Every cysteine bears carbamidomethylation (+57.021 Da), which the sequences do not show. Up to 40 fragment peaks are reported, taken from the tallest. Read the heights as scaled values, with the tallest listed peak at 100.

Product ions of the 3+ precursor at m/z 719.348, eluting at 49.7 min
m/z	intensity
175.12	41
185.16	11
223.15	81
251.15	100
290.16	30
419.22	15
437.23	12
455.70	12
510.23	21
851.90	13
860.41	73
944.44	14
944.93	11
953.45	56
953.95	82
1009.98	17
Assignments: y_1 +R at 175.12, y_4 +GYD at 510.23, y_7^2+ +ERD at 455.70, y_14^2+ at 860.41, y_15^2+ +W at 953.45, y_16^2+ +L at 1009.98, b_2 +HL at 251.15, b_3 +W at 437.23, y_14-NH3^2+ at 851.90, y_15-H2O^2+ at 944.44, y_15-NH3^2+ at 944.93, b_3-H2O at 419.22, a_2 at 223.15, y_15^2+ M+1 at 953.95
Call: HLWPTLVHFDERDGYDR (good)
Modified residues: none; Molecular formula: C98H138N28O28; Bonds covered: 6 of 16; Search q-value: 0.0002; Protein match: Nephrocystin 3-like N-terminal domain-containing protein (ASPBRDRAFT_162737, A0A1L9U5M6); Location: 1305-1321; Species: Aspergillus brasiliensis; Residues whose order the peaks leave open: P4-D10, E11-D13, G14-D16

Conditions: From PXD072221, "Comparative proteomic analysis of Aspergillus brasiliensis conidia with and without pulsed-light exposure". Sample organism: Aspergillus brasiliensis CBS 101740. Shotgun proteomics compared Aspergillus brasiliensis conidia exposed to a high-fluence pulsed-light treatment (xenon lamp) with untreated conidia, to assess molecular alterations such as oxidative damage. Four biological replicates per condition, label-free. Experimental condition: strain: CBS 101740; material: conidia; treatment: pulsed light; dose: 1.24 J/cm2. Protease: trypsin. Acquisition was done on Q Exactive HF.